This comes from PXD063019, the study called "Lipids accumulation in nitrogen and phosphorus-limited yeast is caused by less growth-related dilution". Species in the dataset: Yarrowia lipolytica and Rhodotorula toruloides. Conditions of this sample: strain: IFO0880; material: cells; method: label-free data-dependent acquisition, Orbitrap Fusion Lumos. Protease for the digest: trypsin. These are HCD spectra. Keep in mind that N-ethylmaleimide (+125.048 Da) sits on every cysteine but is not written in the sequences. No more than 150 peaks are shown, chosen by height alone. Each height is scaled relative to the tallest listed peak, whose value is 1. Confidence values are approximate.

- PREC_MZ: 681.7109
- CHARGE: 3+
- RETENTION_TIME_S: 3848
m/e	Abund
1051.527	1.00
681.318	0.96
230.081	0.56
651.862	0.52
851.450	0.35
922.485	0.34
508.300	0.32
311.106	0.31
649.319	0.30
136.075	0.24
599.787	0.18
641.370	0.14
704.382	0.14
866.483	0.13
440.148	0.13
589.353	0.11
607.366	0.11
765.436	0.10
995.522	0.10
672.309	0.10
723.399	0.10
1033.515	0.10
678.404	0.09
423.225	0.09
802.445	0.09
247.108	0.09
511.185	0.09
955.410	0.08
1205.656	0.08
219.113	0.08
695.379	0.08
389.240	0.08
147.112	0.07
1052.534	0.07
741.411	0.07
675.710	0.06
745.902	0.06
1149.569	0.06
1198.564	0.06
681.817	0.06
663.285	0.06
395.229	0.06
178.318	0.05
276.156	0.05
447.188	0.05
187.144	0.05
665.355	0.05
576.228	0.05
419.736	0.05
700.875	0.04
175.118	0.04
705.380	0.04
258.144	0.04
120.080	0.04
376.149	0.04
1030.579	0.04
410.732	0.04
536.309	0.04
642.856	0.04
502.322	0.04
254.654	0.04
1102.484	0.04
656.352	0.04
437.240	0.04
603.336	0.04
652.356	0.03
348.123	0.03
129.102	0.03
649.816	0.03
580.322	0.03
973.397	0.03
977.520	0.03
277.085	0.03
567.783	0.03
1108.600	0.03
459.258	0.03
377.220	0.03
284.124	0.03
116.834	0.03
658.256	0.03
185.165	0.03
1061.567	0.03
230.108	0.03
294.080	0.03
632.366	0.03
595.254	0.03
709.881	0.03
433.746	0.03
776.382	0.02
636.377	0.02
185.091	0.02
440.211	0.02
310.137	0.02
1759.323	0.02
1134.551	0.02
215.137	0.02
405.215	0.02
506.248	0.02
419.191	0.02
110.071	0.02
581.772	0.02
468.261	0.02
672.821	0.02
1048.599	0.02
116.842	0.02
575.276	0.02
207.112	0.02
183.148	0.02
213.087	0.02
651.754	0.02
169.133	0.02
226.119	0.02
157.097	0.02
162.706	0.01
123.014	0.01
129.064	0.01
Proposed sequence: QPTILTSPPLETSAVPVHR (prob. 0.99)
Molecular formula: C91H151N25O28 | Matched intensity: 26% | Bond coverage: 14 of 18 | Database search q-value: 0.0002 | Protein's organism: Rhodotorula toruloides | Observed mass: 2042.111 Da | Order not shown by the fragments: Q1-P2, T3-I4, P16-H18
Identified fragments:
| m/z | ion |
|---|---|
| 175.118 | y1 |
| 508.300 | y4 |
| 254.654 | y4^2+ |
| 607.366 | y5 |
| 678.404 | y6 |
| 765.436 | y7 |
| 866.483 | y8 |
| 433.746 | y8^2+ |
| 995.522 | y9 |
| 1108.600 | y10 |
| 1205.656 | y11 |
| 603.336 | y11^2+ |
| 651.862 | y12^2+ |
| 695.379 | y13^2+ |
| 745.902 | y14^2+ |
| 802.445 | y15^2+ |
| 226.119 | b2 |
| 741.411 | b7 |
| 1048.599 | b10 |
| 977.520 | y9-H2O |
| 642.856 | y12-H2O^2+ |
| 310.137 | b3-NH3 |
| 423.225 | b4-NH3 |
| 536.309 | b5-NH3 |
| 636.377 | b6-H2O |
| 723.399 | b7-H2O |
| 1030.579 | b10-H2O |
| 675.710 | precursor-H2O^3+ |
| 258.144 | internal-SAV |
| 395.229 | internal-SPPL |
| 437.240 | internal-PPLE |
| 110.071 | imm. H |
Likely co-fragmented peptide: YM(ox)EAFDSLLEK (2+), giving y1 147.112, y2 276.156, b2 311.106, y3 389.240, b3 440.148, y4 502.322, b4 511.185, y5 589.353, b5 658.256, y6 704.382, y7 851.450, y8 922.485, b8 973.397, y9 1051.527, y10 1198.564